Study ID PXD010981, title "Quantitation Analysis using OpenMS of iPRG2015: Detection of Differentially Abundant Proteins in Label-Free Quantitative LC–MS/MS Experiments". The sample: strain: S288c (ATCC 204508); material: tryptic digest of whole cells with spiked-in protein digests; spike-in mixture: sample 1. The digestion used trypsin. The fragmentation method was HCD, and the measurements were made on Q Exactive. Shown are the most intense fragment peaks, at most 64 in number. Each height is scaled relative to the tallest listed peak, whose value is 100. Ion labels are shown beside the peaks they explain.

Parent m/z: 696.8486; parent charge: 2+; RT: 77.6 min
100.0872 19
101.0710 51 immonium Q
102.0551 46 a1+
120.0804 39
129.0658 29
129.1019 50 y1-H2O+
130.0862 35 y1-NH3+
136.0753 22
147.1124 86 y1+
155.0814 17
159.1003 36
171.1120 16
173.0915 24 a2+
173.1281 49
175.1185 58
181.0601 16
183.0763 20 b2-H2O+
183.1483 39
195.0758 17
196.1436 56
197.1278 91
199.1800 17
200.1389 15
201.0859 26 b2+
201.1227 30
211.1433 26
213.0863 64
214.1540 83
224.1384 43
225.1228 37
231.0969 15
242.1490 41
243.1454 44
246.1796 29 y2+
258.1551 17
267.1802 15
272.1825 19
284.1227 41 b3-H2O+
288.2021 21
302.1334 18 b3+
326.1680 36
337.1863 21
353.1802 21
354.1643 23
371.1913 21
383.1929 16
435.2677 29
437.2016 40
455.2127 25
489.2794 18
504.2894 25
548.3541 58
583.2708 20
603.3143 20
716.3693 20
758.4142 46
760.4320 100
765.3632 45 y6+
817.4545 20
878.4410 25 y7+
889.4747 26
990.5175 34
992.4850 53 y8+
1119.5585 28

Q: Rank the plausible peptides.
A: {"EATVNLMQEMVK": "99%"}